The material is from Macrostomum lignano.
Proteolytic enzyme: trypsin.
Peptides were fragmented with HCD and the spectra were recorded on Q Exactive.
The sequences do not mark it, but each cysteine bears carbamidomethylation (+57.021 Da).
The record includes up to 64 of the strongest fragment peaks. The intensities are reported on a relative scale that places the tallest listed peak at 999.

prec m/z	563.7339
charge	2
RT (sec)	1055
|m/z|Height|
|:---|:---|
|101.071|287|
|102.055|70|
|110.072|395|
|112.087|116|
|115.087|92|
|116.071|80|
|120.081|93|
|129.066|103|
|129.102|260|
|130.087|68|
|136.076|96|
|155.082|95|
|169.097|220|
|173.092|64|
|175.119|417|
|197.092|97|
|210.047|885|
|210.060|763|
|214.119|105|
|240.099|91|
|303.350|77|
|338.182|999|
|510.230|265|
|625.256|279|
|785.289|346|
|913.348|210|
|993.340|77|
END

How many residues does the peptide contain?
Peptide length = 9 residues.

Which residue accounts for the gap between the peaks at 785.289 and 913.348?
Gap of 128.059 observed, consistent with residue mass 128.059 for glutamine (Q).

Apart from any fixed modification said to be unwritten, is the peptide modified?
None.

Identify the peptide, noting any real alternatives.
VNQCDGDYR (99%)

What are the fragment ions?
338.182: y2, 175.119: y1, 785.289: y6, 101.071: imm(Q), 625.256: y5, 510.230: y4, 913.348: y7, 112.087: imm(R-NH3), 214.119: b2, 197.092: b2-NH3, 136.076: imm(Y)

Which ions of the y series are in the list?
y1, y2, y4, y5, y6 and y7.